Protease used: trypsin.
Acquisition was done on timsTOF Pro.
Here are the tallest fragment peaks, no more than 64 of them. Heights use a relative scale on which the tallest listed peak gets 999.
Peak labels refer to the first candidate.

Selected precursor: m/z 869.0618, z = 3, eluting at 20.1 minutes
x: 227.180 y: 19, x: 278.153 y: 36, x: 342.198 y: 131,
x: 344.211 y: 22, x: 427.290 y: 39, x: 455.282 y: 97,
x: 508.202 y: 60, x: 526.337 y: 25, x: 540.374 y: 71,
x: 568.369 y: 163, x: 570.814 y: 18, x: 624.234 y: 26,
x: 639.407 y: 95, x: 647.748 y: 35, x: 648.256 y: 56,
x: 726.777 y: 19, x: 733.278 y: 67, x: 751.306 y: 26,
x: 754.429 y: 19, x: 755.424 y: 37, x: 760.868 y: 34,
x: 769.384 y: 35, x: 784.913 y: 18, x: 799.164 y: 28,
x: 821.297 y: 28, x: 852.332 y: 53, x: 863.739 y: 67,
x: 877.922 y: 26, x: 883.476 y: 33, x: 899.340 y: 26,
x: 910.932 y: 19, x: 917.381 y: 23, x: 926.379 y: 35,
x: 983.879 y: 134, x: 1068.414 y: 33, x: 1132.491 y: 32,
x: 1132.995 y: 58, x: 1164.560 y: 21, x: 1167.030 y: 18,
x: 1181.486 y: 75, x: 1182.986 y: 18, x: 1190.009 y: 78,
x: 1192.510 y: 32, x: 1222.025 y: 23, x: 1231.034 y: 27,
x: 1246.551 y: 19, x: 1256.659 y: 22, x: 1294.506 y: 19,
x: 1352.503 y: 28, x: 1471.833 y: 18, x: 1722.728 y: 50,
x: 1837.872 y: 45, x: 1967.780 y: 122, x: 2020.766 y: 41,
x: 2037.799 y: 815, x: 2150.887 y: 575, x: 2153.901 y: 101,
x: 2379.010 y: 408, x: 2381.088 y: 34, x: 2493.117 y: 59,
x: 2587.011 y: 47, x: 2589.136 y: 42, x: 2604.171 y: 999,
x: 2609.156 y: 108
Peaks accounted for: 2037.799 is y18; 2150.887 is y19; 2379.010 is y21; 568.369 is b5; 983.879 is y17^2; 342.198 is b3; 455.282 is b4; 639.407 is b6; 1190.009 is y21^2; 1181.486 is y21-NH3^2; 540.374 is a5; 733.278 is y13^2; 508.202 is y4; 1132.995 is y20^2 M+1; 852.332 is y7; 1722.728 is y15; 1837.872 is b17-NH3; 2020.766 is y18-NH3; 427.290 is a4; 278.153 is y2; 769.384 is b14^2; 926.379 is y16^2; 647.748 is y11^2; 760.868 is b14-NH3^2; 883.476 is b8; 1068.414 is y9; 1132.491 is y20^2; 751.306 is y6; 917.381 is y16-H2O^2; 1294.506 is y11; 754.429 is b7; 1246.551 is y22^2; 570.814 is b10^2
Rank 1: LLDILADEKENGPEDTTQDDDMK
Chance of being right: 99%
Modifications: none; Error: -4.3 ppm; Cleavages seen: 15 of 22; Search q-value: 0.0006; Precursor neutral mass: 2604.164 Da